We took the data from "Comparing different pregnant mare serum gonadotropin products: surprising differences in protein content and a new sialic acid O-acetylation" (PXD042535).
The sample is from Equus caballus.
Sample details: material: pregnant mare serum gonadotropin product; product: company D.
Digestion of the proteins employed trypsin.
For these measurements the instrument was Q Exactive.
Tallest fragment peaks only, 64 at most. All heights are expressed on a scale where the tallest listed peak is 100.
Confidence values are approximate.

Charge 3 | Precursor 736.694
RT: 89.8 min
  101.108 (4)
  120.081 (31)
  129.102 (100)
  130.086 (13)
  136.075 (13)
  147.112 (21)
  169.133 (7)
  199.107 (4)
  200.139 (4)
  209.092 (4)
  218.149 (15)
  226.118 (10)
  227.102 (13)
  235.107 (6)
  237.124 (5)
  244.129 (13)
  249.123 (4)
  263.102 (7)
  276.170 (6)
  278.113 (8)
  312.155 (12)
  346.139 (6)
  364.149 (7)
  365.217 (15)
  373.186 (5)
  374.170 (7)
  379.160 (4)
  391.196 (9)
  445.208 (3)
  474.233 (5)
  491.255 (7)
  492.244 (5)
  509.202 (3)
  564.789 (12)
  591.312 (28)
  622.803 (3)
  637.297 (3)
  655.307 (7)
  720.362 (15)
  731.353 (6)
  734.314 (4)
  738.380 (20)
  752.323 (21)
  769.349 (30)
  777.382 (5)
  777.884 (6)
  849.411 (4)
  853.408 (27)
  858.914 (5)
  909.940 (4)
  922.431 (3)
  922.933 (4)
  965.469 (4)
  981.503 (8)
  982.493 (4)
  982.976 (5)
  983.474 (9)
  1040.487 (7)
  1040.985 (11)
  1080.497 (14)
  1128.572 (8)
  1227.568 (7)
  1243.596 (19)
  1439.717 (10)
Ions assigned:
147.11 y1 +K
218.15 y2 +A
365.22 y3 +F
591.31 y5 +PE
738.38 y6 +F
853.41 y7 +D
981.50 y8 +K
491.26 y8 2+
1128.57 y9 +F
564.79 y9 2+
1243.60 y10 +D
1439.72 y12 +PV
720.36 y12 2+
777.38 y13 2+ +N
858.91 y14 2+ +Y
982.98 y16 2+ +FT
1040.49 y17 2+ +D
244.13 b2 +KD
391.20 b3 +F
492.24 b4 +T
655.31 b5 +Y
769.35 b6 +N
965.47 b8 +PV
1080.50 b9 +D
1227.57 b10 +F
922.43 b15 2+
129.10 y1-H2O
130.09 y1-NH3
200.14 y2-H2O
226.12 b2-H2O
227.10 b2-NH3
373.19 b3-H2O
374.17 b3-NH3
474.23 b4-H2O
637.30 b5-H2O
752.32 b6-NH3
101.11 a1
235.11 int(DF-CO)
249.12 int(FT)
263.10 int(DF)
276.17 int(FK)
278.11 int(YN)
312.16 int(PVD)
346.14 int(DFT-H2O)
364.15 int(DFT)
379.16 int(TYN)
445.21 int(PEFA)
120.08 F immonium
136.08 Y immonium
777.88 y13 2+ M+1
922.93 b15 2+ M+1
983.47 y16 2+ M+1
1040.99 y17 2+ M+1
Proposed peptides:
* KDFTYNPVDFKDFPEFAK | 99%
Calculated mass: 2207.0575 Da
Matched intensity: 93%
Bond coverage: 15 of 17
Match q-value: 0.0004
Source protein: Maltase-glucoamylase (MGAM, A0A3Q2LDB5)
Residues: 449-466
Precursor neutral mass: 2207.060 Da